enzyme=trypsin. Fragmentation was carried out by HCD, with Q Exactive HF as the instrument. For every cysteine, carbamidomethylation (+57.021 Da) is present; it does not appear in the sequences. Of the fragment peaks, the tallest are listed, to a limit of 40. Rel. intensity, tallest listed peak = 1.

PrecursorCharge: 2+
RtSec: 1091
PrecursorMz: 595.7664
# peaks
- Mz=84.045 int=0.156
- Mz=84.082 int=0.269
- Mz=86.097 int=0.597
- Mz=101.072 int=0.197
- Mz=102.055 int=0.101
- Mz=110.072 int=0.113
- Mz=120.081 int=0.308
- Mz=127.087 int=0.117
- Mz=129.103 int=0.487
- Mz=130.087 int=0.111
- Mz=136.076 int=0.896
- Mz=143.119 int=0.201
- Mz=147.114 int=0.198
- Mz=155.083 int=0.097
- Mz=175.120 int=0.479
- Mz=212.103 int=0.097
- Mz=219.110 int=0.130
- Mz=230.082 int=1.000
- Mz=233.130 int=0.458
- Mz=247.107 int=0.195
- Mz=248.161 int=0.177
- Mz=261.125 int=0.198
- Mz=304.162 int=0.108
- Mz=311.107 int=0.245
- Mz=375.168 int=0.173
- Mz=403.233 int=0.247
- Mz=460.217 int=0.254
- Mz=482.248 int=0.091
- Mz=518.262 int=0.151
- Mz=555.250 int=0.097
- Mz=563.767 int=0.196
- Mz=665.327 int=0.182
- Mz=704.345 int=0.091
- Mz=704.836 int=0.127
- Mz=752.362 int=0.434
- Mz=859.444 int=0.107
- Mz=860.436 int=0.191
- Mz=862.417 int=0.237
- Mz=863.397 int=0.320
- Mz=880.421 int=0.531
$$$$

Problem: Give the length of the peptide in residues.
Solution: It has 9 residues.

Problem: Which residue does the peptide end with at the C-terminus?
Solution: It is arginine (R).

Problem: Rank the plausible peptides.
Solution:
* YM[Oxidation]QSFDVER: 0.99

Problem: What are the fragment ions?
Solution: 136.076 [Imm-Y] | 880.421 [y7] | 175.120 [y1] | 752.362 [y6] | 863.397 [y7-NH3] | 120.081 [Imm-F] | 403.233 [y3] | 311.107 [b2] | 862.417 [y7-H2O] | 101.072 [Imm-Q] | 563.767 [precursor-CH4SO²⁺] | 247.107 [b2-CH4SO] | 665.327 [y5] | 375.168 [b3-CH4SO] | 84.045 [Imm-E-H2O] | 518.262 [y4] | 304.162 [y2] | 102.055 [Imm-E]